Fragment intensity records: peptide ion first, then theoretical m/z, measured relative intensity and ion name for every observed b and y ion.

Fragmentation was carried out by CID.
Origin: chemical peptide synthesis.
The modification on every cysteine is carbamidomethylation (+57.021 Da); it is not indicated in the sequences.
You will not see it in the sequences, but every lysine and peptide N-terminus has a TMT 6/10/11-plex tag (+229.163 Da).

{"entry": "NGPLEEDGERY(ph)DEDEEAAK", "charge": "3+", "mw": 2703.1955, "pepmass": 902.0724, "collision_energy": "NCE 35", "mass": [1378.561,1181.002,1170.548,1164.971,1152.491,1135.532,1129.452,1103.965,1093.934,1047.423,1041.505,1029.412,1020.505,984.484,982.902,964.891,918.380,907.378,891.462,869.457,860.867,842.856,832.356,785.343,776.435,767.835,740.414,663.828,647.393,611.371,518.350,447.313,401.235,376.276,344.213], "I": [1,5,4,5,3,2,5,2,5,1,1,7,10,34,7,29,5,2,3,100,59,14,2,3,18,5,9,3,5,4,7,4,2,6,2], "ann": ["y9","y18++","b9","b18++","y17++","y8","b17++","y16++","b16++","y15++","b8","b15++","y7","b7","y14++","b14++","y13++","b13++","y6","b6","y12++","b12++","y11++","b11++","y5","y10++","b5","b10++","y4","b4","y3","y2","b2","y1","b1"]}

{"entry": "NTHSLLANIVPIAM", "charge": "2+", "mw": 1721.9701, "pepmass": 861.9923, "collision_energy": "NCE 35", "mass": [1292.752,1193.684,1080.600,966.557,895.520,828.465,787.467,782.436,757.428,751.948,695.406,669.352,646.880,597.346,582.320,540.804,530.301,483.782,431.232], "I": [100,15,4,7,5,3,20,3,1,18,9,1,70,48,2,36,6,5,35], "ann": ["b10","b9","b8","b7","b6","y8","b13++","b5","y7","b12++","b11++","b4","b10++","b9++","b3","b8++","y5","b7++","y4"]}

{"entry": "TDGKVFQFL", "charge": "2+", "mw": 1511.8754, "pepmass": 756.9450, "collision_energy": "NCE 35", "mass": [1234.720,1182.672,1106.661,1067.645,1010.624,959.593,860.524,691.398,617.863,554.297,503.266,480.300,446.245,430.766,331.218], "I": [2,8,6,58,1,7,5,78,100,35,1,15,55,9,6], "ann": ["b7","y8","b6","y7","y6","b5","b4","b8++","b7++","y4","b3","b5++","b2","b4++","b1"]}

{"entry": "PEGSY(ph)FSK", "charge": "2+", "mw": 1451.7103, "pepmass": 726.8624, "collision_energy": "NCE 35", "mass": [1126.502,1077.449,997.459,990.417,940.438,853.406,843.349,610.376,600.319,513.287,463.308,456.266,427.207,376.276], "I": [5,10,100,11,16,8,6,14,10,14,12,87,1,28], "ann": ["y7","b7","y6","b6","y5","y4","b5","y3","b4","b3","y2","b2","y4++","y1"]}

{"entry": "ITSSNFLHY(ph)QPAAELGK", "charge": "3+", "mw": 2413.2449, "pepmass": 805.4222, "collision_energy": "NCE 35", "mass": [1500.709,1422.698,1372.650,1285.639,1129.620,1042.609,1036.506,1019.995,992.561,991.485,985.982,942.466,934.943,914.551,898.950,879.477,870.421,841.929,834.903,817.498,799.384,768.395,750.858,746.461,732.409,711.853,686.829,675.424,643.323,618.366,565.314,546.381,531.334,521.808,457.779,444.302,433.297,376.276,343.254], "I": [2,1,2,7,12,9,6,3,25,14,3,5,22,64,4,9,12,2,14,6,3,10,100,19,8,13,52,18,4,6,18,17,3,1,3,2,12,19,7], "ann": ["b10","y10","b9","y9","b8","y8","y16++","b16++","b7","b15++","y15++","y14++","b14++","y7","y13++","b6","b13++","y12++","b12++","y6","b11++","y11++","b10++","y5","b5","y10++","b9++","y4","y9++","b4","b8++","y3","b3","y8++","y7++","b2","y2","y1","b1"]}

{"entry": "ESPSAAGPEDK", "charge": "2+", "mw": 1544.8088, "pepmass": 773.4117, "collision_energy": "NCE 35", "mass": [1187.611,1170.548,1100.578,1055.521,1003.526,926.478,916.494,845.457,829.425,717.398,701.367,630.330,620.345,594.309,550.793,543.298,502.267,491.303,458.750,446.245,423.232,376.276,359.213], "I": [27,82,48,11,8,1,10,29,15,25,41,11,3,7,5,8,1,15,1,32,2,100,28], "ann": ["y10","b10","y9","b9","y8","b8","y7","y6","b7","y4","b5","b4","y3","y10++","y9++","b3","y8++","y2","y7++","b2","y6++","y1","b1"]}

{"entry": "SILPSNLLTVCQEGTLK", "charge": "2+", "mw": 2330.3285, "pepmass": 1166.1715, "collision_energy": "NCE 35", "mass": [1956.067,1902.057,1842.983,1788.973,1741.936,1691.920,1684.914,1604.888,1555.872,1490.845,1427.813,1377.761,1267.782,1264.677,1168.714,1067.666,1064.561,954.582,951.532,904.530,894.990,841.498,776.472,727.455,647.429,590.407,543.370,489.360,430.286,376.276], "I": [6,15,5,100,2,4,12,5,5,10,7,36,20,63,5,48,84,43,4,10,6,27,13,5,32,6,80,11,35,13], "ann": ["b16","y15","b15","y14","b14","y13","b13","y12","b12","y11","b11","y10","b10","y9","b9","b8","y7","b7","y15++","y6","y14++","b6","y5","b5","y4","y3","b3","y2","b2","y1"]}

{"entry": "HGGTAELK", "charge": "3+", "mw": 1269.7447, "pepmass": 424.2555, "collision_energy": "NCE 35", "mass": [782.399,689.440,653.357,618.402,582.320,489.360,481.272,452.769,448.245,395.747,391.703,376.276,367.229,345.223,327.182,309.705,291.664,245.184,241.140], "I": [5,2,6,16,6,41,3,1,41,4,100,65,5,4,21,3,9,5,1], "ann": ["b6","y4","b5","y3","b4","y2","b3","y7++","b7++","y5++","b6++","y1","b1","y4++","b5++","y3++","b4++","y2++","b3++"]}

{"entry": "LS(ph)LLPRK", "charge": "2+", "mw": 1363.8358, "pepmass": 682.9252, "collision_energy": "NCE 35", "mass": [1022.596,989.575,855.598,742.514,736.421,629.430,623.337,532.377,511.802,510.253,495.291,428.303,376.276,343.254], "I": [4,11,34,22,48,100,7,2,5,8,1,4,34,15], "ann": ["y6","b6","y5","y4","b4","y3","b3","y2","y6++","b2","b6++","y5++","y1","b1"]}

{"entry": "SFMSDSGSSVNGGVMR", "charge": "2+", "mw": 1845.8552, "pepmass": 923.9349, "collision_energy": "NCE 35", "mass": [1672.751,1541.710,1530.667,1442.642,1385.620,1383.599,1328.599,1252.559,1214.556,1165.527,1115.488,1050.500,1028.456,963.468,941.424,906.446,884.402,819.414,797.370,732.382,682.343,633.314,595.311,519.271,464.271,462.249,317.202], "I": [6,5,9,3,2,11,6,20,5,9,5,100,6,10,4,11,9,5,89,4,9,7,15,5,13,2,7], "ann": ["b15","b14","y15","b13","b12","y14","b11","y13","b10","y12","b9","y11","b8","y10","b7","y9","b6","y8","b5","y7","b4","y6","b3","y5","b2","y4","b1"]}